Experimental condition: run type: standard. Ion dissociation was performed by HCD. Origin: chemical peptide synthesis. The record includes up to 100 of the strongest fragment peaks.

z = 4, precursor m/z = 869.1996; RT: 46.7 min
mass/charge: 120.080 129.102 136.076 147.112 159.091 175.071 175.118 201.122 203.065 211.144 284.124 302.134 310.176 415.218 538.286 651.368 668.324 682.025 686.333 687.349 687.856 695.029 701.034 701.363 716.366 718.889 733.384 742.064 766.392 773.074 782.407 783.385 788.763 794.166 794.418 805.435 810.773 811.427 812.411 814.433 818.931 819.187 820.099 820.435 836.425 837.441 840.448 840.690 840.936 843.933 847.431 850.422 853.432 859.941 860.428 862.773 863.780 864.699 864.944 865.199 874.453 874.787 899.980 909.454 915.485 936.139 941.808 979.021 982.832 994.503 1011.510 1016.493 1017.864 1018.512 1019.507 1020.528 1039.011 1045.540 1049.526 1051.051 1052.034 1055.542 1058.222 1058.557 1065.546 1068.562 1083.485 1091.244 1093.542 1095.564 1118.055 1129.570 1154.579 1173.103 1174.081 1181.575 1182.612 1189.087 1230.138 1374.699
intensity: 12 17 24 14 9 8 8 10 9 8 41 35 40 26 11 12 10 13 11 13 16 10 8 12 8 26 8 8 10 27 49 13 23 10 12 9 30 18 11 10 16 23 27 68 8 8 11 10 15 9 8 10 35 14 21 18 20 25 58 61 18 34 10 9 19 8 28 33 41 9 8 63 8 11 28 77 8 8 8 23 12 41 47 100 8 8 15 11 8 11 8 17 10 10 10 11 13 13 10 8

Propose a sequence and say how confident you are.
DSVILSDIRKPPDHVFHSGPFIYSDILDYK
Assignment confidence: firm, 99%

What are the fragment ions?
147.112 = y1, 310.176 = y2, 538.286 = y4, 651.368 = y5, 766.392 = y6, 853.432 = y7, 1016.493 = y8, 1129.570 = y9, 687.349 = y11(2+), 1019.507 = y17(2+), 1174.081 = y20(2+), 915.485 = y23(3+), 982.832 = y25(3+), 1020.528 = y26(3+), 1058.222 = y27(3+), 1091.244 = y28(3+), 203.065 = b2, 302.134 = b3, 415.218 = b4, 718.889 = b13(2+), 979.021 = b17(2+), 682.025 = b18(3+), 1051.051 = b19(2+), 701.034 = b19(3+), 733.384 = b20(3+), 1173.103 = b21(2+), 782.407 = b21(3+), 820.099 = b22(3+), 874.453 = b23(3+), 941.808 = b25(3+), 1055.542 = b28(3+), 129.102 = y1-18, 284.124 = b3-18, 175.071 = a2, 864.699 = p-18(4+), 864.944 = p-17(4+), 201.122 = int LS, 120.080 = immonium F, 136.076 = immonium Y, 687.856 = y11(2+)+i, 701.363 = b19(3+)+i, 820.435 = b22(3+)+i, 865.199 = p-17(4+)+i, 874.787 = b23(3+)+i, 1058.557 = y27(3+)+i